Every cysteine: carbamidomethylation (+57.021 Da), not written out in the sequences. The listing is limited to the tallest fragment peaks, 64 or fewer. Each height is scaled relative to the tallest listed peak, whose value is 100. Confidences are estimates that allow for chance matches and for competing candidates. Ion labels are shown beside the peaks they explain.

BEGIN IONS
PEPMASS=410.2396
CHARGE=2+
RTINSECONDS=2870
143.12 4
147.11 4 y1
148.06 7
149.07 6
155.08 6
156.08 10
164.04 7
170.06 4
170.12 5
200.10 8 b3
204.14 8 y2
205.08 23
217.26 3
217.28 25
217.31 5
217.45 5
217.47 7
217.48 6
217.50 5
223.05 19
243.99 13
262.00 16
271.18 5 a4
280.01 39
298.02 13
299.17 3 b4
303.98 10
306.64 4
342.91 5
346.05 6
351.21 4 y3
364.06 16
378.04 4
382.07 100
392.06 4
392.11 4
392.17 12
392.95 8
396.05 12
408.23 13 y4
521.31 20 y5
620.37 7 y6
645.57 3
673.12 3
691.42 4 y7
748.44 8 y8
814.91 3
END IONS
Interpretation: AGAVLGFGK
Certainty: firm
Elemental formula: C38H62N10O10
Calculated monoisotopic mass: 818.4650 Da
Matched intensity: 17%
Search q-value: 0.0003
Source protein: GAD67 (gad1b, Q7ZUS3)
Protein positions: 290-298

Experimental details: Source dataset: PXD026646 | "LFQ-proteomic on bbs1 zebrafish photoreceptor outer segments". The sample comes from Danio rerio. Experimental condition: material: photoreceptor outer segments (retina); genotype: wild type sibling; time: adult, 5 months; extract: sucrose gradient enriched outer segments. enzyme=trypsin. These are HCD spectra acquired on Q Exactive HF.